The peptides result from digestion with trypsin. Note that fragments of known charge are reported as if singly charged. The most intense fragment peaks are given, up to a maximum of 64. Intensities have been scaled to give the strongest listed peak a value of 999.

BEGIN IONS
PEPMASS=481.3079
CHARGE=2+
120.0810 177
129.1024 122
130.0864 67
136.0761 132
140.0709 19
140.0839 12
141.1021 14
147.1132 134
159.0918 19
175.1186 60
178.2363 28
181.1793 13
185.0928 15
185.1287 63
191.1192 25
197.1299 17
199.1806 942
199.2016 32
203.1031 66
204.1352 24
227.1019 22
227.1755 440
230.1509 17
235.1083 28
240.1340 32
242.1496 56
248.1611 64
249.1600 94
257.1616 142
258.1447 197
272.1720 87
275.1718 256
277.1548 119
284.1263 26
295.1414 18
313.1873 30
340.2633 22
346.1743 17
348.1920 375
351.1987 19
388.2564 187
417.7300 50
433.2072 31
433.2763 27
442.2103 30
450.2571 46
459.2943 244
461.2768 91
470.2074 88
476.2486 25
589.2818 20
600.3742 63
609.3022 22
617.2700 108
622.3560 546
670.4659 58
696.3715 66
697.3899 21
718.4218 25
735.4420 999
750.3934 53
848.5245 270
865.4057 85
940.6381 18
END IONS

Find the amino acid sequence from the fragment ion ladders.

The uncharged mass of the precursor at m/z 481.3079 (2+) is 960.601 Da.

y series, C-terminal residue first, counted from water plus a proton (19.018):
y1 147.1132: +128.0954 = K
y2 275.1718: +128.0586 = Q
y3 388.2564: +113.0846 = L/I
y4 459.2943: +71.0379 = A
y5 622.3560: +163.0617 = Y
y6 735.4420: +113.0860 = L/I
y7 848.5245: +113.0825 = L/I
From: last y ion; to: whole peptide (MH+); difference: 113.08 = L/I

b ions, from the N-terminus, starting at a proton (1.007):
b2 227.1755: +226.1682 = a mass that would fit L/I + L/I
b3 340.2633: +113.0878 = L/I

The peptide LLLYAIQK is the match, with a theoretical mass of 960.601 Da. The masses do not tell L from I, so that choice is not read from the ladders.

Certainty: very strong, 99%
Fragment assignments: 129.1024 [y1-H2O] | 130.0864 [y1-NH3] | 136.0761 [imm(Y)] | 147.1132 [y1] | 185.1287 [int AI] | 199.1806 [a2] | 227.1755 [b2] | 230.1509 [y4++] | 235.1083 [int YA] | 242.1496 [int IQ] | 249.1600 [int LY-CO] | 257.1616 [y2-H2O] | 258.1447 [y2-NH3] | 275.1718 [y2] | 277.1548 [int LY] | 313.1873 [int AIQ] | 340.2633 [b3] | 348.1920 [int LYA] | 388.2564 [y3] | 459.2943 [y4] | 461.2768 [int LLYA] | 476.2486 [int YAIQ] | 622.3560 [y5] | 718.4218 [y6-NH3] | 735.4420 [y6] | 848.5245 [y7]